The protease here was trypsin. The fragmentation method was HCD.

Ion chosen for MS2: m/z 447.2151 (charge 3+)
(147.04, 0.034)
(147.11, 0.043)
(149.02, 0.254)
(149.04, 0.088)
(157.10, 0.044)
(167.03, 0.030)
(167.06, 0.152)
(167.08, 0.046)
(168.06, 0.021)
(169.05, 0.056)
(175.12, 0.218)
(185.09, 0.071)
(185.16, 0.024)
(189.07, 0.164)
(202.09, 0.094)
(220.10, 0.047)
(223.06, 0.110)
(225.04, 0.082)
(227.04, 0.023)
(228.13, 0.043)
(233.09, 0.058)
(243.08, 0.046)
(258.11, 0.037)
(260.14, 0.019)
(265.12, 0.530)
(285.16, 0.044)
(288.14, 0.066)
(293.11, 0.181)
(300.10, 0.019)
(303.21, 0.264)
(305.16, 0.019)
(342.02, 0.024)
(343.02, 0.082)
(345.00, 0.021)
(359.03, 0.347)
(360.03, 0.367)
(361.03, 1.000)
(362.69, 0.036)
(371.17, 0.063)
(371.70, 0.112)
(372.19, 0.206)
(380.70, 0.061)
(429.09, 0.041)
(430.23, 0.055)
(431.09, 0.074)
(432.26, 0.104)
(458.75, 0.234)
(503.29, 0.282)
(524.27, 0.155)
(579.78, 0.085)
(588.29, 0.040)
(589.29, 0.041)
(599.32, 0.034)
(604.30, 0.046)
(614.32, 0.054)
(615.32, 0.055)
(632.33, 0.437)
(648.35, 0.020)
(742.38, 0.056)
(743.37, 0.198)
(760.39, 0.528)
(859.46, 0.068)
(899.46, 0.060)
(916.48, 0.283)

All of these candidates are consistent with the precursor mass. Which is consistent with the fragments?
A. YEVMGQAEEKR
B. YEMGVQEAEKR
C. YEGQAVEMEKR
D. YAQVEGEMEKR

YEMGVQEAEKR, choice B.

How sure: 99%
What each peak is: 175.12 y1; 303.21 y2; 432.26 y3; 503.29 y4; 632.33 y5; 760.39 y6; 380.70 y6^2+; 859.46 y7; 430.23 y7^2+; 916.48 y8; 458.75 y8^2+; 524.27 y9^2+; 293.11 b2; 614.32 y5-H2O; 742.38 y6-H2O; 743.37 y6-NH3; 371.70 y6-H2O^2+; 372.19 y6-NH3^2+; 899.46 y8-NH3; 579.78 y10-H2O^2+; 265.12 a2; 157.10 int(GV); 189.07 int(MG); 228.13 int(VQ); 258.11 int(QE); 285.16 int(GVQ); 288.14 int(MGV)